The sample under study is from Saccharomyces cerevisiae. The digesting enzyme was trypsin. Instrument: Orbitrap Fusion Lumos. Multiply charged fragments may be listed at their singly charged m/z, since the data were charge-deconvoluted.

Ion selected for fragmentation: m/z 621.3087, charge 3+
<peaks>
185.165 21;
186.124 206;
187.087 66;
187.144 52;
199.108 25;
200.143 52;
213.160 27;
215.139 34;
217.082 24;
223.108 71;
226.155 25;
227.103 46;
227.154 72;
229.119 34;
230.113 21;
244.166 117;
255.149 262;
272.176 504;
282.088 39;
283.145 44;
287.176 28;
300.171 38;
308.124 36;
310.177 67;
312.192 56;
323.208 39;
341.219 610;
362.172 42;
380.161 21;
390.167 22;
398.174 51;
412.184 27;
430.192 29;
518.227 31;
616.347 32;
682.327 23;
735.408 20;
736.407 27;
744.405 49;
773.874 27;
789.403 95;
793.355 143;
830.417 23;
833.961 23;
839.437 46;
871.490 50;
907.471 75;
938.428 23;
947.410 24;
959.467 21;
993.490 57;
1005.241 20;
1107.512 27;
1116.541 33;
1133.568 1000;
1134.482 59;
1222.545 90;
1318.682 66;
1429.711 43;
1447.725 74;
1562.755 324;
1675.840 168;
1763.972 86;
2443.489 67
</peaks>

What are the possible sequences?
* WIDEGKPEYQFQPPK	very strong

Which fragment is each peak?
186.124 -> internal GK; 199.108 -> internal PE-CO; 226.155 -> y2-H2O; 227.103 -> internal PE; 229.119 -> internal ID; 244.166 -> y2; 272.176 -> a2; 300.171 -> b2; 323.208 -> y3-H2O; 341.219 -> y3; 390.167 -> internal PEY; 430.192 -> internal DEGK; 518.227 -> internal PEYQ; 616.347 -> y5; 744.405 -> y6; 793.355 -> internal PEYQFQ; 907.471 -> y7; 938.428 -> b8-NH3; 1116.541 -> y9-NH3; 1133.568 -> y9; 1318.682 -> y11; 1429.711 -> y12-H2O; 1447.725 -> y12; 1562.755 -> y13; 1675.840 -> y14